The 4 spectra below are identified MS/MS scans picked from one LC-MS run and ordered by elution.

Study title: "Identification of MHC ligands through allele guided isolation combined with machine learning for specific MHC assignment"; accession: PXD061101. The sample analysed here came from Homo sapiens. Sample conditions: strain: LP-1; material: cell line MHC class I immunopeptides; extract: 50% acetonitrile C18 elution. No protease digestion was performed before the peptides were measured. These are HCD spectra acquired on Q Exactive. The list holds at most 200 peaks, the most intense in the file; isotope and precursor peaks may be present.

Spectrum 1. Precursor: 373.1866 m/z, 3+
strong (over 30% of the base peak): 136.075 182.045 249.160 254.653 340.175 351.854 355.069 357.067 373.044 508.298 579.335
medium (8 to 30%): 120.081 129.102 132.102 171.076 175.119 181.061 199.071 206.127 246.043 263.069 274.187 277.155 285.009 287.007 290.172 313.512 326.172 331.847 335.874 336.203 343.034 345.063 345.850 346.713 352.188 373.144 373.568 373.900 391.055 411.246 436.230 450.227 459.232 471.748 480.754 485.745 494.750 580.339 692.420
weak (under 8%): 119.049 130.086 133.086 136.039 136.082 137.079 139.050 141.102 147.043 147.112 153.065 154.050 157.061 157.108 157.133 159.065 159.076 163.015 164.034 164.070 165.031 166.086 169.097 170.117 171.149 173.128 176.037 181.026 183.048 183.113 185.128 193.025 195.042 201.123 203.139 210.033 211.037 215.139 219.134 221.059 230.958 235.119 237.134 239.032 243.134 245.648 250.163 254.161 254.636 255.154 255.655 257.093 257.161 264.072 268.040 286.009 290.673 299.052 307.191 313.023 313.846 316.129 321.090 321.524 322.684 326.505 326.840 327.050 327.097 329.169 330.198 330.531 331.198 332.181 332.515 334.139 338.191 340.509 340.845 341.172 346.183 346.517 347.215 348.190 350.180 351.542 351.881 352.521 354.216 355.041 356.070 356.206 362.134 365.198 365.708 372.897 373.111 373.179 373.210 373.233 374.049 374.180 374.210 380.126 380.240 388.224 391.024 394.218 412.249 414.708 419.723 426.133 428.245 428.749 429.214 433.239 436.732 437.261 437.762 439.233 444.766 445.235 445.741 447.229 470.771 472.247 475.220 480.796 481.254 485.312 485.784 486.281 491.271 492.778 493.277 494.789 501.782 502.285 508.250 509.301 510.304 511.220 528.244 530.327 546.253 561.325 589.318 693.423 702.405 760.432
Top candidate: DM[+15.9949]YLAPHVR [99%]
Intensity explained: 31%
Bond coverage: 7 of 8
Protein: COP9 signalosome complex subunit 1 (GPS1, Q13098)
Precursor neutral mass: 1116.538 Da
Marked peaks:
136.08 imm Y
137.08 imm Y M+1
157.11 y1-H2O+
175.12 y1+
199.07 b2-CH4SO+
206.13 y3++
254.65 y4++
255.15 y4++ M+1
255.66 y4++ M+2
257.16 y2-NH3+
263.07 b2+
264.07 b2+ M+1
274.19 y2+
290.17 y5++
290.67 y5++ M+1
346.71 y6++
347.22 y6++ M+1
348.19 internal YLA
351.85 precursor-CH4SO+++
352.19 precursor-CH4SO+++ M+1
352.52 precursor-CH4SO+++ M+2
362.13 b3-CH4SO+
394.22 y3-NH3+
411.25 y3+
412.25 y3+ M+1
426.13 b3+
428.25 y7++
428.75 y7++ M+1
475.22 b4-CH4SO+
491.27 y4-NH3+
508.30 y4+
509.30 y4+ M+1
510.30 y4+ M+2
546.25 b5-CH4SO+
579.34 y5+
580.34 y5+ M+1
692.42 y6+
693.42 y6+ M+1

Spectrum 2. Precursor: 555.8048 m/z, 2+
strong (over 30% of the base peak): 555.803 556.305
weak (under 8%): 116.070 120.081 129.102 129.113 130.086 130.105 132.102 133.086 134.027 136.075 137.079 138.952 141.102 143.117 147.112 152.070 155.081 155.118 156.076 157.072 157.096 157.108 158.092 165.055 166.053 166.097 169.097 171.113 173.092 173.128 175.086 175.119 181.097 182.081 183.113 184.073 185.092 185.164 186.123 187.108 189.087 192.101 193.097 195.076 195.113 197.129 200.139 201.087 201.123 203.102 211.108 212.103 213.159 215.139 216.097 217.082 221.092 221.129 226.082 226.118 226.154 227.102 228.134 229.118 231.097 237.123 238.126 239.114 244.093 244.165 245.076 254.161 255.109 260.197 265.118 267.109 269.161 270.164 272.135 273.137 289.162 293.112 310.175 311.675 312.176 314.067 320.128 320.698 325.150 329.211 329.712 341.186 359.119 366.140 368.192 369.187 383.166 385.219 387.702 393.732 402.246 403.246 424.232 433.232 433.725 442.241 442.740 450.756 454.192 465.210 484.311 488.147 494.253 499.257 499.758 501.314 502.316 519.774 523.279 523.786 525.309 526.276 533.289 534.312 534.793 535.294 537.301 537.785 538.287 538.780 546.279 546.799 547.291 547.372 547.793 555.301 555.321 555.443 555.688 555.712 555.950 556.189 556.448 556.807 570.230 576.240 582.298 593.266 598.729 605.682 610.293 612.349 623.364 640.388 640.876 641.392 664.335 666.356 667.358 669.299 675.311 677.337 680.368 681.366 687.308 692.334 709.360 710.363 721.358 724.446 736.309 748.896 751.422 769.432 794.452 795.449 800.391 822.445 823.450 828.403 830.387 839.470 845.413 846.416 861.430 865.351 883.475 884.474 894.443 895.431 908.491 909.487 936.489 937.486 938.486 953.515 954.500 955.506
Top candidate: [-17.0265]-QVNERVLNR [99%]
Intensity explained: 79%
Bond coverage: 7 of 8
Protein: TCF3 fusion partner (TFPT, P0C1Z6)
Precursor neutral mass: 1109.595 Da
Marked peaks:
129.11 imm R
157.11 y1-H2O+
158.09 y1-NH3+
175.12 y1+
183.11 a2+
185.16 internal VL-CO
193.10 b2-H2O+
200.14 internal LN-CO
211.11 b2+
213.16 internal VL
216.10 internal NE-CO
226.08 internal NE-H2O
228.13 internal LN
244.09 internal NE
272.14 y2-NH3+
273.14 y2-NH3+ M+1
289.16 y2+
320.70 y5-NH3++
325.15 b3+
329.21 y5++
329.71 y5++ M+1
385.22 y3-NH3+
393.73 y6++
402.25 y3+
403.25 y3+ M+1
442.24 y7-NH3++
442.74 y7-NH3++ M+1
450.76 y7++
454.19 b4+
501.31 y4+
502.32 y4+ M+1
546.80 precursor-H2O++
547.29 precursor-NH3++
547.79 precursor-NH3++ M+1
555.80 precursor++
556.31 precursor++ M+1
556.81 precursor++ M+2
582.30 a5+
593.27 b5-NH3+
610.29 b5+
640.39 y5-NH3+
641.39 y5-NH3+ M+1
681.37 a6+
692.33 b6-NH3+
709.36 b6+
710.36 b6+ M+1
769.43 y6-NH3+
794.45 a7+
795.45 a7+ M+1
822.45 b7+
823.45 b7+ M+1
883.48 y7-NH3+
884.47 y7-NH3+ M+1
908.49 a8+
909.49 a8+ M+1
936.49 b8+
937.49 b8+ M+1
938.49 b8+ M+2

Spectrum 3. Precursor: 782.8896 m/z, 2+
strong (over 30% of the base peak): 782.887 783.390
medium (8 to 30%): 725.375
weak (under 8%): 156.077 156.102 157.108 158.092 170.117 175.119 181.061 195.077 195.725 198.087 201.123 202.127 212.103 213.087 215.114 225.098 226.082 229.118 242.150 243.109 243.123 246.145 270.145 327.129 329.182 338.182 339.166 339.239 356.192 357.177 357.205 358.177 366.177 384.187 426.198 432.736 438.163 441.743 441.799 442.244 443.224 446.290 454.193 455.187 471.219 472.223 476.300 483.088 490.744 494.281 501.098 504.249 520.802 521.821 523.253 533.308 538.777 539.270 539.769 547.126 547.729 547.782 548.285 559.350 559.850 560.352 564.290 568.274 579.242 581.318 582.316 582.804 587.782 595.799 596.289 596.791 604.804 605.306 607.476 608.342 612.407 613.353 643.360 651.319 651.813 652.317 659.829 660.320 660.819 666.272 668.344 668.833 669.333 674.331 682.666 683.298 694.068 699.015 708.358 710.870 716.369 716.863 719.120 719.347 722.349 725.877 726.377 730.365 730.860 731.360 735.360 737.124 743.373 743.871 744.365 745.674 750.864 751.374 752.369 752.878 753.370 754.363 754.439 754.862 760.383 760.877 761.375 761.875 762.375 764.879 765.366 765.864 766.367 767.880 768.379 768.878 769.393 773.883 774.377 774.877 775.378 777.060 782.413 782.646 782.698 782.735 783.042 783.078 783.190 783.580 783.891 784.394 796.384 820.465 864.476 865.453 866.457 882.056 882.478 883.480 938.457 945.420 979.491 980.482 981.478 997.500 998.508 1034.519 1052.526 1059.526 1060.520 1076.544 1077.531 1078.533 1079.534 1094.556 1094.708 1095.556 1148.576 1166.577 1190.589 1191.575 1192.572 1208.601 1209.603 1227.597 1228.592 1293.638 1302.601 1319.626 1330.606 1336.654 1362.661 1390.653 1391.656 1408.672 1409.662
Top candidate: DIQNPDITSSRYR [99%]
Intensity explained: 74%
Bond coverage: 12 of 12
Protein: Actin nucleation-promoting factor WAS (WAS, P42768)
Precursor neutral mass: 1563.765 Da
Marked peaks:
157.11 y1-H2O+
158.09 y1-NH3+
175.12 y1+
201.12 a2+
202.13 a2+ M+1
212.10 internal NP
213.09 internal PD
215.11 internal QN-CO
229.12 b2+
242.15 internal IQ
243.11 internal QN
327.13 internal NPD
329.18 a3+
338.18 y2+
339.17 b3-H2O+
356.19 internal IQN
357.18 b3+
358.18 b3+ M+1
432.74 y7-H2O++
441.74 y7++
442.24 y7++ M+1
443.22 a4+
454.19 b4-NH3+
455.19 internal QNPD
471.22 b4+
472.22 b4+ M+1
490.74 y8-NH3++
494.28 y3+
538.78 y9-H2O++
539.27 y9-NH3++
539.77 y9-NH3++ M+1
547.78 y9++
548.29 y9++ M+1
564.29 y4-NH3+
568.27 b5+
581.32 y4+
582.32 y4+ M+1
595.80 y10-H2O++
596.29 y10-NH3++
596.79 y10-NH3++ M+1
604.80 y10++
605.31 y10++ M+1
651.32 y5-NH3+
652.32 y5-NH3+ M+1
659.83 y11-H2O++
660.32 y11-NH3++
660.82 y11-NH3++ M+1
666.27 b6-NH3+
668.34 y5+
668.83 y11++
669.33 y11++ M+1
683.30 b6+
716.37 y12-H2O++
716.86 y12-NH3++
725.38 y12++
725.88 y12++ M+1
726.38 y12++ M+2
752.37 y6-NH3+
753.37 y6-NH3+ M+1
769.39 y6+
773.88 precursor-H2O++
774.38 precursor-NH3++
774.88 precursor-NH3++ M+1
775.38 precursor-NH3++ M+2
782.89 precursor++
796.38 b7+
864.48 y7-H2O+
865.45 y7-NH3+
866.46 y7-NH3+ M+1
882.48 y7+
883.48 y7+ M+1
979.49 y8-H2O+
980.48 y8-NH3+
981.48 y8-NH3+ M+1
997.50 y8+
998.51 y8+ M+1
1076.54 y9-H2O+
1077.53 y9-NH3+
1078.53 y9-NH3+ M+1
1079.53 y9-NH3+ M+2
1094.56 y9+
1095.56 y9+ M+1
1190.59 y10-H2O+
1191.58 y10-NH3+
1192.57 y10-NH3+ M+1
1208.60 y10+
1209.60 y10+ M+1
1227.60 b11+
1228.59 b11+ M+1
1319.63 y11-NH3+
1336.65 y11+
1362.66 a12+
1390.65 b12+
1391.66 b12+ M+1

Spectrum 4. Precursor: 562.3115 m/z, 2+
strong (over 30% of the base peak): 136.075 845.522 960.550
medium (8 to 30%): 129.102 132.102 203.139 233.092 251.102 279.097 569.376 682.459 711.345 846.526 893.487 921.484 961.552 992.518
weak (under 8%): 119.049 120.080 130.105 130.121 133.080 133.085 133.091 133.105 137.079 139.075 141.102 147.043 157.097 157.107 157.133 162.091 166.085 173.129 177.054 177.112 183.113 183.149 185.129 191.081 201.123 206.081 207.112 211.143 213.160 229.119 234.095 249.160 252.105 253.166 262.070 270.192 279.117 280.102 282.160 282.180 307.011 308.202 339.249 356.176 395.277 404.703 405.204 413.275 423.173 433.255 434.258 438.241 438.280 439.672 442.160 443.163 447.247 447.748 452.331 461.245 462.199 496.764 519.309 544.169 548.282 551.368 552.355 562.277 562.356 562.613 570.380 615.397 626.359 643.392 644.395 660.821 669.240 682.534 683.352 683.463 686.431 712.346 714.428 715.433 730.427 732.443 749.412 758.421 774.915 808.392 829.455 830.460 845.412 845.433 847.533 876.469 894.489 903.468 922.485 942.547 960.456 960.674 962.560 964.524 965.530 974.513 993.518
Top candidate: YDYLRPIAL [99%]
Intensity explained: 79%
Bond coverage: 8 of 8
Protein: Serine/threonine-protein phosphatase 4 regulatory subunit 1 (PPP4R1, Q8TF05)
Precursor neutral mass: 1122.608 Da
Marked peaks:
132.10 y1+
136.08 imm Y
137.08 imm Y M+1
183.15 internal PI-CO
185.13 y2-H2O+
203.14 y2+
211.14 internal PI
251.10 a2+
252.11 a2+ M+1
270.19 internal LR
279.10 b2+
280.10 b2+ M+1
282.18 internal PIA
356.18 b5++
404.70 b6++
405.20 b6++ M+1
413.28 y4+
433.26 internal YLR
434.26 internal YLR M+1
438.28 internal RPIA
442.16 b3+
443.16 b3+ M+1
461.25 b7++
496.76 b8++
548.28 internal DYLR
552.36 y5-NH3+
569.38 y5+
570.38 y5+ M+1
682.46 y6+
683.35 a5+
683.46 y6+ M+1
711.35 b5+
712.35 b5+ M+1
808.39 b6+
845.52 y7+
846.53 y7+ M+1
847.53 y7+ M+2
893.49 a7+
894.49 a7+ M+1
903.47 b7-H2O+
921.48 b7+
922.49 b7+ M+1
942.55 y8-H2O+
960.55 y8+
961.55 y8+ M+1
962.56 y8+ M+2
964.52 a8+
965.53 a8+ M+1
974.51 b8-H2O+
992.52 b8+
993.52 b8+ M+1